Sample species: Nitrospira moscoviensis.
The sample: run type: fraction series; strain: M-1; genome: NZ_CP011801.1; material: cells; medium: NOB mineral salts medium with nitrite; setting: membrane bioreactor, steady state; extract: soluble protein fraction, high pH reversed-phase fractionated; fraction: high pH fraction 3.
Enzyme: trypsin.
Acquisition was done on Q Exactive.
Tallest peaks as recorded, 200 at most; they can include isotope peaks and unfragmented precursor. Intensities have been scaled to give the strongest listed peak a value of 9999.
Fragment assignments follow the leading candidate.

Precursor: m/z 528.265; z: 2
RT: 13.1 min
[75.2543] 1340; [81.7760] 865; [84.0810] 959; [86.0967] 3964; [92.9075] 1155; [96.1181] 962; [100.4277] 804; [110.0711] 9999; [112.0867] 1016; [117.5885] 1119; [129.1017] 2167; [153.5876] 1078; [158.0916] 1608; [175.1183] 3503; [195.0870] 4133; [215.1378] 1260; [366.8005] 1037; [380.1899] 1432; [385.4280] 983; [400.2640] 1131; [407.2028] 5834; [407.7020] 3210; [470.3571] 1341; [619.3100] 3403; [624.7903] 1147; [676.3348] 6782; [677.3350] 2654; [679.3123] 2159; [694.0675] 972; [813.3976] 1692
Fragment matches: 86.0967 immonium L/I; 110.0711 immonium H; 112.0867 immonium R-17; 158.0916 y1-17; 175.1183 y1; 195.0870 internal-HG; 215.1378 a2; 380.1899 b3; 407.2028 y7^2+; 407.7020 y7^2+ 13C; 619.3100 y5; 676.3348 y6; 677.3350 y6 13C; 813.3976 y7
Peptide call: IEHGPSPYR
Estimated probability: 0.99
Explained intensity: 72%
Backbone bonds with an ion: 4 of 8
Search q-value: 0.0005
From protein: Inositol-1-monophosphatase (NITMOv2_0041, A0A0K2G6C9)
Species: Nitrospira moscoviensis